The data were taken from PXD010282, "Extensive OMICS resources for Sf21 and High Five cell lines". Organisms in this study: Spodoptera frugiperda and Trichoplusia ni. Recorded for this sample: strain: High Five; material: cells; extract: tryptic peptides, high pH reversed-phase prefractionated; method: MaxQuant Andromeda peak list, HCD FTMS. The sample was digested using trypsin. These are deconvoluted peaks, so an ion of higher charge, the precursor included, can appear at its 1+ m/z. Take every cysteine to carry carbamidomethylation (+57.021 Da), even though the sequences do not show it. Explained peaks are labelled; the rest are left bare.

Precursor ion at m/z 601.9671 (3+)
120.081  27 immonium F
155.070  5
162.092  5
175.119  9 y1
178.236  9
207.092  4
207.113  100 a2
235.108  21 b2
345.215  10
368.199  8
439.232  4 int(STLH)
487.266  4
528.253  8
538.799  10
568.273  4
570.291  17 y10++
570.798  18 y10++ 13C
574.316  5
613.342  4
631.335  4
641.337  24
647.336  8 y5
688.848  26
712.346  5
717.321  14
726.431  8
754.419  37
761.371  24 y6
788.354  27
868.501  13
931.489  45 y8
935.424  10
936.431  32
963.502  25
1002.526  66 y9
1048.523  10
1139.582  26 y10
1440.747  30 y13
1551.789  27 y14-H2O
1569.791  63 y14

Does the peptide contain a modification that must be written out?
No.

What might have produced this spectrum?
SFESTLHAGINTELER
Confidence: confident
Other candidates: none found

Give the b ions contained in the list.
b2.

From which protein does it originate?
Gamma-tubulin complex component 3 homolog isoform X1 (LOC113492718, A0A7E5VCX4, Trichoplusia ni), residues 704 to 719.